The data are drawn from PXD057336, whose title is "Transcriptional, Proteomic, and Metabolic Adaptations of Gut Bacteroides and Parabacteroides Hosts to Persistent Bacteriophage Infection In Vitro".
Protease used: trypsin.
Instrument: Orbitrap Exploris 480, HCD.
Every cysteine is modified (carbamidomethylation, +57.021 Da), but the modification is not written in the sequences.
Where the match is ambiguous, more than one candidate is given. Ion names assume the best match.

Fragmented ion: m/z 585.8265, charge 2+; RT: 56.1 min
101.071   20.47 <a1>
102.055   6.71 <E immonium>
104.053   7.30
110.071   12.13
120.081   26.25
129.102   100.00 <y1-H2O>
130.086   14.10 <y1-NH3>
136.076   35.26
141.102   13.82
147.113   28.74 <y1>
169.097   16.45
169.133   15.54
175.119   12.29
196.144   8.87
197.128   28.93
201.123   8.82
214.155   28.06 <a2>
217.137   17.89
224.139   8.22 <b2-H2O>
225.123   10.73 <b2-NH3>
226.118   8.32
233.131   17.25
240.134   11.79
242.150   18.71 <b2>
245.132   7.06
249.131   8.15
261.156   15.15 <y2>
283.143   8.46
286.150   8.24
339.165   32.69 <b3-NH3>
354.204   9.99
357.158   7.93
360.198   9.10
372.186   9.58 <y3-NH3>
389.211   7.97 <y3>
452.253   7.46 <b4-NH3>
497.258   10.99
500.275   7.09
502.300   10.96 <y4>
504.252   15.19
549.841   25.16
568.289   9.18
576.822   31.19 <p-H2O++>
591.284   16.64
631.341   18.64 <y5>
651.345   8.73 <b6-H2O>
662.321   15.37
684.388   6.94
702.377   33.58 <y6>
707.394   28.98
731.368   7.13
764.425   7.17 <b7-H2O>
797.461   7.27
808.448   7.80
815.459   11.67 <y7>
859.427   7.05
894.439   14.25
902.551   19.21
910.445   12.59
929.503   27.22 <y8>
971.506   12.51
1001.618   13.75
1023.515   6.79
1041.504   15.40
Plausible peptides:
1) QLNLAEIQNK: near certain
Mass error: -1.7 ppm; Share of listed intensity explained: 45%; Bond coverage: 8 of 9; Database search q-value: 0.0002
Further peaks fit a co-eluting peptide: QKDLSIVYTPLHGAGR, 3+, precursor 585.66. Ions: y1 = 175.12, y4 = 360.20, y5 = 497.26, y7 = 707.39, y9 = 971.51